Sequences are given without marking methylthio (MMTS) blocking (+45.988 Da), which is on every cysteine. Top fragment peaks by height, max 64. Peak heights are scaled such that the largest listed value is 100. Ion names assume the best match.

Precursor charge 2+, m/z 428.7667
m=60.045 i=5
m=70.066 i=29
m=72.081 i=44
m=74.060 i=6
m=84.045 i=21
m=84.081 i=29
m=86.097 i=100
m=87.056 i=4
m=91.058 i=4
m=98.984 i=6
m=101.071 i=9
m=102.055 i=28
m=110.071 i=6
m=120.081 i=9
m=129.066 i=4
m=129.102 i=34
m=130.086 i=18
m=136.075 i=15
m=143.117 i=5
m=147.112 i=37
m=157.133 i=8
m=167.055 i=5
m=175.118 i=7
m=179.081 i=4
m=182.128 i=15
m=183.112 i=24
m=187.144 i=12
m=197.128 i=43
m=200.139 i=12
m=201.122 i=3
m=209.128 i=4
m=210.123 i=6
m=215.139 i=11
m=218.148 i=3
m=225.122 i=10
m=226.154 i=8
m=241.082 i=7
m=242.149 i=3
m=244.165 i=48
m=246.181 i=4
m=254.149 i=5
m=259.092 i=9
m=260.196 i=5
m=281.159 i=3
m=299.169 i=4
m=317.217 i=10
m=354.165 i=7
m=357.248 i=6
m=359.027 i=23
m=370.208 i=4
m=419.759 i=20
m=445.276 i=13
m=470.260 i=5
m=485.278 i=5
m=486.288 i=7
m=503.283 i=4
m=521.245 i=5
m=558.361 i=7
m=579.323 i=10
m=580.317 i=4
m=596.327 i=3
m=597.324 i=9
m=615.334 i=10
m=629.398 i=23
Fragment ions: [(147.112, "y1"), (260.196, "y2"), (317.217, "y3"), (445.276, "y4"), (558.361, "y5"), (629.398, "y6"), (299.169, "b3"), (129.102, "y1-18"), (130.086, "y1-17"), (210.123, "b2-18"), (281.159, "b3-18"), (579.323, "b6-18"), (101.071, "a1"), (200.139, "a2"), (419.759, "precursor-18^2"), (370.208, "int. AIQG"), (72.081, "imm V"), (84.045, "imm Q-17"), (84.081, "imm K-17"), (86.097, "imm L/I")]
Sequence: QVAIQGIK - confident, 99%
Precursor mass error: +1.2 ppm | Explained intensity: 48% | Bonds covered: 6 of 7 | Species: Saccharomyces cerevisiae | Measured neutral mass: 855.519 Da

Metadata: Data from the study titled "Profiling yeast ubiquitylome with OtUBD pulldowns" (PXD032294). The analysed material came from Saccharomyces cerevisiae. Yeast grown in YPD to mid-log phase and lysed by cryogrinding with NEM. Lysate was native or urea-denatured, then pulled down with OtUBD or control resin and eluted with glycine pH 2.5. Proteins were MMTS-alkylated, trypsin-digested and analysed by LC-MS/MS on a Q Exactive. Sample conditions: material: whole cell lysate, affinity pulldown eluate; medium: YPD; time: mid-exponential phase. Cleaved with trypsin. MS used: Q Exactive.